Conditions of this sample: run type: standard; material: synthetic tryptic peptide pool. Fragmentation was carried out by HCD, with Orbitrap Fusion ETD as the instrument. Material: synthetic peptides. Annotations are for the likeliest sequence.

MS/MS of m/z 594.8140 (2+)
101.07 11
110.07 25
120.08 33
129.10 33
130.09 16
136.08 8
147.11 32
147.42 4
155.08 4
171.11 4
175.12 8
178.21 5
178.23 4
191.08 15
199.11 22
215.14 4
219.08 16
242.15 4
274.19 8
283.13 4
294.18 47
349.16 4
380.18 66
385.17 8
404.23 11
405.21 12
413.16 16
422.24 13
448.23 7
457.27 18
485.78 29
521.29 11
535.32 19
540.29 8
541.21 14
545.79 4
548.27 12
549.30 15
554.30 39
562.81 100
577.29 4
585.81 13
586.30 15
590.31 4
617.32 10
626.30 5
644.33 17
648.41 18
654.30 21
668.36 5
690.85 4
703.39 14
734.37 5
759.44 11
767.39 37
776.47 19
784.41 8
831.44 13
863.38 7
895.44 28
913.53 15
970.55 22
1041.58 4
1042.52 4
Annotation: {"101.07": "imm. Q", "110.07": "imm. H", "120.08": "imm. F", "129.10": "y_1-H2O", "130.09": "y_1-NH3", "147.11": "y_1", "155.08": "b_2-CH4SO", "191.08": "a_2", "219.08": "b_2", "242.15": "internal-QL", "294.18": "y_2", "349.16": "b_4-CH4SO", "385.17": "a_4", "404.23": "y_3-H2O", "405.21": "y_3-NH3", "413.16": "b_4", "422.24": "y_3", "448.23": "b_8^2", "457.27": "y_7^2", "485.78": "y_8^2", "521.29": "y_9^2", "535.32": "y_4", "541.21": "b_5", "562.81": "prec-CH4SO^2", "585.81": "prec-H2O^2", "586.30": "prec-NH3^2", "590.31": "b_6-CH4SO", "626.30": "a_6", "648.41": "y_5", "654.30": "b_6", "703.39": "b_7-CH4SO", "759.44": "y_6-NH3", "767.39": "b_7", "776.47": "y_6", "831.44": "b_8-CH4SO", "895.44": "b_8", "913.53": "y_7", "970.55": "y_8", "1041.58": "y_9", "1042.52": "b_9"}
Possible identities:
#1 M[Oxidation]AGHQLLQFK (confident)
PTMs: oxidation on M1
Calculated monoisotopic mass: 1187.6121 Da
Precursor error: +1.1 ppm
Precursor neutral mass: 1187.613 Da
Stretches of unproven order: none